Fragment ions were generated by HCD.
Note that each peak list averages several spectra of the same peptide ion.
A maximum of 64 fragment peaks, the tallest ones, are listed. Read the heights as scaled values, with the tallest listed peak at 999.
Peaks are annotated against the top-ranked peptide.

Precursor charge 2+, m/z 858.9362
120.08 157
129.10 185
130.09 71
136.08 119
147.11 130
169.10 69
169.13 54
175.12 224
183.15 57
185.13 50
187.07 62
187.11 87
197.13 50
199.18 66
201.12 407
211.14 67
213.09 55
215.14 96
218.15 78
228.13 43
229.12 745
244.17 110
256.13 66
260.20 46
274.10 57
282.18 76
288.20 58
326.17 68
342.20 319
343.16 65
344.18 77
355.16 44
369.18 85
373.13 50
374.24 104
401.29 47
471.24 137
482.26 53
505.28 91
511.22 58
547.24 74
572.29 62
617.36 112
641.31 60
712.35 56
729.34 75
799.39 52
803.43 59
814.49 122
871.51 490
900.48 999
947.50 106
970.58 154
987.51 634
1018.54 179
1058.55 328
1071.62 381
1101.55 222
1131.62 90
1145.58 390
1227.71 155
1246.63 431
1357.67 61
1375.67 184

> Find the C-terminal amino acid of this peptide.
R (arginine).

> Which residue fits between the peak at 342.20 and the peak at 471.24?
The separation is 129.04, consistent with glutamate (E) at residue mass 129.04.

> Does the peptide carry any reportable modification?
No, none to report.

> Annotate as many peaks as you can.
y1 175.12; y2 288.20; y3 401.29; y5 617.36; y7 803.43; y8 900.48; y9 987.51; y10 1058.55; y11 1145.58; y12 1246.63; y13 1375.67; b2 229.12; b3 342.20; b4 471.24; b5 572.29; y13-H2O 1357.67; b6-H2O 641.31; b7-H2O 712.35; b8-H2O 799.39; a2 201.12; int(GE) 187.07; int(ASP) 256.13; int(GES) 274.10; int(LET-H2O) 326.17; int(SASP) 343.16; int(LET) 344.18

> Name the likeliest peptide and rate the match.
DLLETSASPGESEILR - high, 99%

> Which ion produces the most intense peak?
It is y8 at m/z 900.48: the last 8 residues (PGESEILR), charge 1+.